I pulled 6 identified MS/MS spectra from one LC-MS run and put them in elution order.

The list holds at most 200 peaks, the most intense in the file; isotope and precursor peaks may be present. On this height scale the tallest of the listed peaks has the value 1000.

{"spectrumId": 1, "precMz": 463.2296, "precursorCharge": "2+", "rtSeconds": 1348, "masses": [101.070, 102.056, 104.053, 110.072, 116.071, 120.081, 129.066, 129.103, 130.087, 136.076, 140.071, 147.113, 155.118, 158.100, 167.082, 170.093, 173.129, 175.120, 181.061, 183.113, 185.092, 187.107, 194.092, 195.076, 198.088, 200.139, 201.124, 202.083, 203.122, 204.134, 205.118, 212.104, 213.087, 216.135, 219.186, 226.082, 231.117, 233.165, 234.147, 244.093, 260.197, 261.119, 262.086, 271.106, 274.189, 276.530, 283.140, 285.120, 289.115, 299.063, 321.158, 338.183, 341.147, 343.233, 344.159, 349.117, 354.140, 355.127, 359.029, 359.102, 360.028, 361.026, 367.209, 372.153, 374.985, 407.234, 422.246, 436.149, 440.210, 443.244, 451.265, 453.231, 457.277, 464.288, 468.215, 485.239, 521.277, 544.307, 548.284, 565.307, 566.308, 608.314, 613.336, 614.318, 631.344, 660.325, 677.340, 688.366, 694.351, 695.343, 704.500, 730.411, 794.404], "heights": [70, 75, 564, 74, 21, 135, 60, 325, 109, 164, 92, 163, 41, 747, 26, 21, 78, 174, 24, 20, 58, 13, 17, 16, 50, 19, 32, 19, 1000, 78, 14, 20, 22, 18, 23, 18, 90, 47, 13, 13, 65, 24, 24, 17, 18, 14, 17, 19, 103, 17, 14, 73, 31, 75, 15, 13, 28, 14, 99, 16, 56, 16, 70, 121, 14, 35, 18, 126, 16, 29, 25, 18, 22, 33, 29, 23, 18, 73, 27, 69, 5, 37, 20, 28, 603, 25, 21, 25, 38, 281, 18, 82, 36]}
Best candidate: MVSSNM[Oxidation]LK
Posterior probability: 99%
Precursor error: +4.1 ppm; Explained intensity: 52%; Neutral mass: 924.445 Da; Residues whose order the peaks leave open: none
Fragment matches:
147.113,y_1
260.197,y_2
407.234,y_3
521.277,y_4
608.314,y_5
695.343,y_6
794.404,y_7
231.117,b_2
129.103,y_1-H2O
130.087,y_1-NH3
343.233,y_3-CH4SO
457.277,y_4-CH4SO
544.307,y_5-CH4SO
631.344,y_6-CH4SO
730.411,y_7-CH4SO
203.122,a_2
271.106,internal SSN-H2O
289.115,internal SSN
349.117,internal SNM[Oxidation]
436.149,internal SSNM[Oxidation]
104.053,Imm-M

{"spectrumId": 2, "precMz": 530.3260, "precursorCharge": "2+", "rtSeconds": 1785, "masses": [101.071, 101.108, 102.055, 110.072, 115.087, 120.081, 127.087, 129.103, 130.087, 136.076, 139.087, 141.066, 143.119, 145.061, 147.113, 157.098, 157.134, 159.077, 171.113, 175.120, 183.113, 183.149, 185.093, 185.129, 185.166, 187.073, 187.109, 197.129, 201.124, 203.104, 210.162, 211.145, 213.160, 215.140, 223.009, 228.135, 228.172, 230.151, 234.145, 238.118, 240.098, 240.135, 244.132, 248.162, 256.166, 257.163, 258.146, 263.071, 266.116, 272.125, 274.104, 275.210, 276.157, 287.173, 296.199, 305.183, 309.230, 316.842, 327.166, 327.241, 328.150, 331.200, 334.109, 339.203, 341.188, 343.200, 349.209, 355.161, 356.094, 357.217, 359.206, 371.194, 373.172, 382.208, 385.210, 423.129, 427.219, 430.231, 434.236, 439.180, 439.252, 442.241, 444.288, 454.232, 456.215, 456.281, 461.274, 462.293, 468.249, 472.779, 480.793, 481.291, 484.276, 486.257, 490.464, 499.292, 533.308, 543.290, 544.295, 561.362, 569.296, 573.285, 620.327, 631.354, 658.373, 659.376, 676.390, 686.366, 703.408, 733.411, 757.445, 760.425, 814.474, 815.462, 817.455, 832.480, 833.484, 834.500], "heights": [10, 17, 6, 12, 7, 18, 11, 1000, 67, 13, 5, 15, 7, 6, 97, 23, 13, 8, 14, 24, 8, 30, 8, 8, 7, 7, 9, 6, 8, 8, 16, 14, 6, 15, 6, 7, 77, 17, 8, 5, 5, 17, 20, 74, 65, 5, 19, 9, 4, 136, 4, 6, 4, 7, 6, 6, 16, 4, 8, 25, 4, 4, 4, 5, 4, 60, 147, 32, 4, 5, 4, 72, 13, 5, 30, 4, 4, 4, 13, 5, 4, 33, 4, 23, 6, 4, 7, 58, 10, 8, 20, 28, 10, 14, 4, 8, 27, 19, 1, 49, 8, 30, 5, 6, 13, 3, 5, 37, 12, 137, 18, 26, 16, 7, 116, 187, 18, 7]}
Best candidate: VKVGDVITTK
Posterior probability: 99%
Precursor error: +3.7 ppm; Explained intensity: 67%; Neutral mass: 1058.637 Da; Residues whose order the peaks leave open: none
Fragment matches:
147.113,y_1
248.162,y_2
349.209,y_3
462.293,y_4
561.362,y_5
676.390,y_6
733.411,y_7
832.480,y_8
480.793,y_9²⁺
228.172,b_2
327.241,b_3
499.292,b_5
129.103,y_1-H2O
130.087,y_1-NH3
230.151,y_2-H2O
331.200,y_3-H2O
444.288,y_4-H2O
658.373,y_6-H2O
814.474,y_8-H2O
210.162,b_2-H2O
211.145,b_2-NH3
309.230,b_3-H2O
272.125,internal VGD
371.194,internal VGDV
385.210,internal GDVI
101.108,Imm-K
659.376,y_6-H2O M+1
833.484,y_8 M+1

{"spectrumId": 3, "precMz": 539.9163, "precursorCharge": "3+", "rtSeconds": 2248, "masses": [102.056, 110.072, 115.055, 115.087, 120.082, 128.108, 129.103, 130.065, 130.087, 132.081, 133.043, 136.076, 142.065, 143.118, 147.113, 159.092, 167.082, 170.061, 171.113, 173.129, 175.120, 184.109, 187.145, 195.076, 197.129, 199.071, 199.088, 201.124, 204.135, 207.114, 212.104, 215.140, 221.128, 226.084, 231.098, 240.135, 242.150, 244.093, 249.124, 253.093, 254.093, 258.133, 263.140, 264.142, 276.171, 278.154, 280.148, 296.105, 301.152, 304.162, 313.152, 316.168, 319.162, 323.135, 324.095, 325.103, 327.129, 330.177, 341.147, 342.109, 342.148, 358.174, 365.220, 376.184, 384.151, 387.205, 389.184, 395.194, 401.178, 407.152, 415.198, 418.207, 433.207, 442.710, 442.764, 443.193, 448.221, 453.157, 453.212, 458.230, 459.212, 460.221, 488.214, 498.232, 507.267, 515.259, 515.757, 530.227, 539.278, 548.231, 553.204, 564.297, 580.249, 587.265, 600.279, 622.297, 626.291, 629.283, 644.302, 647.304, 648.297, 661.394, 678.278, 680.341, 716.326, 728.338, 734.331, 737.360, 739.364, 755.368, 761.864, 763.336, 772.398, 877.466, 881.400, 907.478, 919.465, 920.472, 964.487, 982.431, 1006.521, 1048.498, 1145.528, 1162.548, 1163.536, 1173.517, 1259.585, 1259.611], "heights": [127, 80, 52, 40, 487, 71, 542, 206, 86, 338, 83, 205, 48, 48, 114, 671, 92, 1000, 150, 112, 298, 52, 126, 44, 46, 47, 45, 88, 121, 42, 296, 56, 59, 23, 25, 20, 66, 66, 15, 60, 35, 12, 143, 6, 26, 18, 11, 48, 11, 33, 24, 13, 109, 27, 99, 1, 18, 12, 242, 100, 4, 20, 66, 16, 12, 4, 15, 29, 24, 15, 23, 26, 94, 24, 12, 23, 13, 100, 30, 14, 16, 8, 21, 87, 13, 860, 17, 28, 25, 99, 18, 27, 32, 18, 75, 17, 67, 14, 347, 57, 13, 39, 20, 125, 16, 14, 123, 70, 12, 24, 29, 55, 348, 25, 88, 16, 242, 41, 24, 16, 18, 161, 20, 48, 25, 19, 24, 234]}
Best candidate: WGDPNEFKEPNER
Posterior probability: 99%
Precursor error: +3.2 ppm; Explained intensity: 40%; Neutral mass: 1616.727 Da; Residues whose order the peaks leave open: G2-D3
Fragment matches:
175.120,y_1
304.162,y_2
418.207,y_3
515.259,y_4
258.133,y_4²⁺
644.302,y_5
772.398,y_6
919.465,y_7
1048.498,y_8
1162.548,y_9
1259.611,y_10
716.326,y_12²⁺
401.178,y_3-NH3
498.232,y_4-NH3
249.124,y_4-H2O²⁺
626.291,y_5-H2O
755.368,y_6-NH3
1145.528,y_9-NH3
553.204,b_5-NH3
323.135,internal PNE-H2O
327.129,internal DPN
341.147,internal PNE
384.151,internal GDPN
488.214,internal PNEF
102.056,Imm-E
120.082,Imm-F
159.092,Imm-W
342.148,internal PNE M+1
920.472,y_7 M+1

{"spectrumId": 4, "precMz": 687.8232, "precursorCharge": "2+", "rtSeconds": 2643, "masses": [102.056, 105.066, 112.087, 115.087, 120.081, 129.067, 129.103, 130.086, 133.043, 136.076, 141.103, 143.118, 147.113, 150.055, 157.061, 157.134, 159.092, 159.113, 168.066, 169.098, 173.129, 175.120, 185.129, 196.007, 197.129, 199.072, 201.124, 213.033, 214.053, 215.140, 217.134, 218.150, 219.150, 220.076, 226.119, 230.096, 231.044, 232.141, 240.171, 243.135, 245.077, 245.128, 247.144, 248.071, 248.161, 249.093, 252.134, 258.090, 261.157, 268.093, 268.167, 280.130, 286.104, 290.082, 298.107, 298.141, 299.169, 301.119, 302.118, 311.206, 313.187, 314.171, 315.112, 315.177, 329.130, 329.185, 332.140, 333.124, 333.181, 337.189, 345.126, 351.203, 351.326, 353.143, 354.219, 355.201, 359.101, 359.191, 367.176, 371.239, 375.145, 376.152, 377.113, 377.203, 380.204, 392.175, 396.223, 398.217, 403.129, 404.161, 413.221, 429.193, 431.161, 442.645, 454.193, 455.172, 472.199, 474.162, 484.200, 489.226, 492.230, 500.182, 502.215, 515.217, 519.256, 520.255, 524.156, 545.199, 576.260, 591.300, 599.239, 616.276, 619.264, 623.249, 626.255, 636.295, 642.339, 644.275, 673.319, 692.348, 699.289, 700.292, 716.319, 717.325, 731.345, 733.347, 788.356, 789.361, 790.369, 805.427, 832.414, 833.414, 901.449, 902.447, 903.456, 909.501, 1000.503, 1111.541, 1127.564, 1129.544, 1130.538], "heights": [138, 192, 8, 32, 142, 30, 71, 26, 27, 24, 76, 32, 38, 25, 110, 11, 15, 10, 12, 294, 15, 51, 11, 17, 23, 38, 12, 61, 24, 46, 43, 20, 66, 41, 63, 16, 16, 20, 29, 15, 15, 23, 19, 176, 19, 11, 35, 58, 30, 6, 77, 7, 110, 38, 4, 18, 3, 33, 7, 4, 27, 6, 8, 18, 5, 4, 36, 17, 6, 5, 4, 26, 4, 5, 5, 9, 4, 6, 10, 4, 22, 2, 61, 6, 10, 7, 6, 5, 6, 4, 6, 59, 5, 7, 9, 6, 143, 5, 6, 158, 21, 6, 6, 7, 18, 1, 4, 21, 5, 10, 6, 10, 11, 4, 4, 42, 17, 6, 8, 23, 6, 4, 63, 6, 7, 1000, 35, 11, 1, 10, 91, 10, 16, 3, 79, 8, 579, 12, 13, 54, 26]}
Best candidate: TM[Oxidation]PQIGPDWDAK
Posterior probability: 90%
Precursor error: +2.4 ppm; Explained intensity: 5%; Neutral mass: 1373.632 Da; Residues whose order the peaks leave open: T1-M2, P3-Q4, P7-D8
Fragment matches:
147.113,y_1
218.150,y_2
333.181,y_3
519.256,y_4
731.345,y_6
788.356,y_7
901.449,y_8
249.093,b_2
129.103,y_1-H2O
130.086,y_1-NH3
201.124,y_2-NH3
616.276,y_5-H2O
159.092,Imm-W
520.255,y_4 M+1
789.361,y_7 M+1
790.369,y_7 M+2
902.447,y_8 M+1

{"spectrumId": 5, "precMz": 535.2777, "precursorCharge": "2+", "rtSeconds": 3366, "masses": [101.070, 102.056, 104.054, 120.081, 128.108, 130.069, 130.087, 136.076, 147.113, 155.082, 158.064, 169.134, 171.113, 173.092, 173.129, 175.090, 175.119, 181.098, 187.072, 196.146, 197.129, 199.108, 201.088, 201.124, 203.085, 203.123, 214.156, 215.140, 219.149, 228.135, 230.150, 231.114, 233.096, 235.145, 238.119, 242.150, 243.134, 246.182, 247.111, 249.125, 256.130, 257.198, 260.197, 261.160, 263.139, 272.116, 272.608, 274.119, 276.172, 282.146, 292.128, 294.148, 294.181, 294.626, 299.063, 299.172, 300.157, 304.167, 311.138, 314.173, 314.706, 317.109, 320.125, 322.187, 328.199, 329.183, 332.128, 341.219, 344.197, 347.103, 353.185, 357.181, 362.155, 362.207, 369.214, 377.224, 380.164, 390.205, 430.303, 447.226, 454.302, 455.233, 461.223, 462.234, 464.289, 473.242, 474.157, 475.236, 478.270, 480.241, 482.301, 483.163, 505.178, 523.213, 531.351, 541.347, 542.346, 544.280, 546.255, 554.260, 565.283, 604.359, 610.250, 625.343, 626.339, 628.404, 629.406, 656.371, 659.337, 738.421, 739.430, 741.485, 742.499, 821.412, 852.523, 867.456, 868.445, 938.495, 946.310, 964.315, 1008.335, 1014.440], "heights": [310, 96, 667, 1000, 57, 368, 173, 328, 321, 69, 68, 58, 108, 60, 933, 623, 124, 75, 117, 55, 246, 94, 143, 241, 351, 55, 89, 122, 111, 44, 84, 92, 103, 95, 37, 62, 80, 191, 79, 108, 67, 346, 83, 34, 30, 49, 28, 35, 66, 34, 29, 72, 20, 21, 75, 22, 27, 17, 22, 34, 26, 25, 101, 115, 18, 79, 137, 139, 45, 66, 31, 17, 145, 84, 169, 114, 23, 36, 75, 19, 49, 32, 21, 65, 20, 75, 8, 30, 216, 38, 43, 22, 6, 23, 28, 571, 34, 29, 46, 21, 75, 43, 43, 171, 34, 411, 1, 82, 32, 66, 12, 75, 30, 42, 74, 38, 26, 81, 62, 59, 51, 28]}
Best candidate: MAEIFTMVK
Posterior probability: 99%
Precursor error: +5.7 ppm; Explained intensity: 34%; Neutral mass: 1068.541 Da; Residues whose order the peaks leave open: none
Fragment matches:
147.113,y_1
246.182,y_2
377.224,y_3
478.270,y_4
625.343,y_5
738.421,y_6
938.495,y_8
203.085,b_2
332.128,b_3
130.087,y_1-NH3
304.167,y_5-H2O²⁺
175.090,a_2
314.173,internal AEI
344.197,internal IFT-H2O
362.155,internal FTM-H2O
362.207,internal IFT
380.164,internal FTM
390.205,internal EIF
102.056,Imm-E
104.054,Imm-M
120.081,Imm-F
739.430,y_6 M+1
Apparently also in the isolation window: TVQLPTGLLK, 2+, precursor 535.34. Ions: b_2 201.124, y_2 260.197, b_3 329.183, y_4 430.303, y_5 531.351, y_6 628.404, y_7 741.485

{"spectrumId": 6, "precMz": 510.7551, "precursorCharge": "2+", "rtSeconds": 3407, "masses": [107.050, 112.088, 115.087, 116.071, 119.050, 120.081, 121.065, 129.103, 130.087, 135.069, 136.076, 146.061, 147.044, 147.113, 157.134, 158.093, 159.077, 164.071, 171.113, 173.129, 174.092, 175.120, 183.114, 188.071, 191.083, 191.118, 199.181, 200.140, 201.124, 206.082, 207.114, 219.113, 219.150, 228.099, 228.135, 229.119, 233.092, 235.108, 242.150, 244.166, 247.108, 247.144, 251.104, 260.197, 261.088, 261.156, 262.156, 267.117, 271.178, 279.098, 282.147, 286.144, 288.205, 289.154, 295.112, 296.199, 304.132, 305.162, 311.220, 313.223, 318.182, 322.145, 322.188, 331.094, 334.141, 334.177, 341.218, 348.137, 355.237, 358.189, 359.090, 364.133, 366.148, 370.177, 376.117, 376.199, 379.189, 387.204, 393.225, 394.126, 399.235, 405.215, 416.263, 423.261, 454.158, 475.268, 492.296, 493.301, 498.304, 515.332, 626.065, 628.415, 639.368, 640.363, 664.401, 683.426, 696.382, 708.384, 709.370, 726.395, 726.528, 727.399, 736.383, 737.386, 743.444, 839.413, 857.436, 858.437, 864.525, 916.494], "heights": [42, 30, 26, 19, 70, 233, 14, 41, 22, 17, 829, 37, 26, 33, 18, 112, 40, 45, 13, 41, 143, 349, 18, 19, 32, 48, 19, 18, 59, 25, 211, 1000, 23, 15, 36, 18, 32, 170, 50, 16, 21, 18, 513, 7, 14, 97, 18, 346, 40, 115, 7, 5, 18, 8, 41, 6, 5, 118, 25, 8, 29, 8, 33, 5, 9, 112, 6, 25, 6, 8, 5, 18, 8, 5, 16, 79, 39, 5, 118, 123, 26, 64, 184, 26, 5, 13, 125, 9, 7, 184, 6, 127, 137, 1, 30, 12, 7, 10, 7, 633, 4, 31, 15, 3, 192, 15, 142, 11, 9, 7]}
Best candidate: YMSFVAFR
Posterior probability: 99%
Precursor error: +5.7 ppm; Explained intensity: 63%; Neutral mass: 1019.496 Da; Residues whose order the peaks leave open: none
Fragment matches:
175.120,y_1
322.188,y_2
393.225,y_3
492.296,y_4
639.368,y_5
726.395,y_6
857.436,y_7
295.112,b_2
158.093,y_1-NH3
305.162,y_2-NH3
376.199,y_3-NH3
475.268,y_4-NH3
708.384,y_6-H2O
709.370,y_6-NH3
364.133,b_3-H2O
267.117,a_2
171.113,internal VA
191.118,internal AF-CO
207.114,internal SF-CO
219.113,internal AF
219.150,internal FV-CO
235.108,internal SF
247.144,internal FV
318.182,internal FVA
334.177,internal SFV
348.137,internal MSF-H2O
366.148,internal MSF
405.215,internal SFVA
112.088,Imm-R-NH3
120.081,Imm-F
136.076,Imm-Y
493.301,y_4 M+1
727.399,y_6 M+1
858.437,y_7 M+1

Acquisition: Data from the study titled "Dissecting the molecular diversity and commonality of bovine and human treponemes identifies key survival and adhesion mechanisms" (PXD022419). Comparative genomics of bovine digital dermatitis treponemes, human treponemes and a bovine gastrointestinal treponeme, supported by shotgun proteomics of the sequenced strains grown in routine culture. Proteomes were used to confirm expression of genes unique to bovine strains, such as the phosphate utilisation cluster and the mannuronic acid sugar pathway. Conditions of this sample: organism: Treponema sp. T19; material: cell pellet. Peptides were produced with trypsin as the protease. The instrument in this experiment was Q Exactive.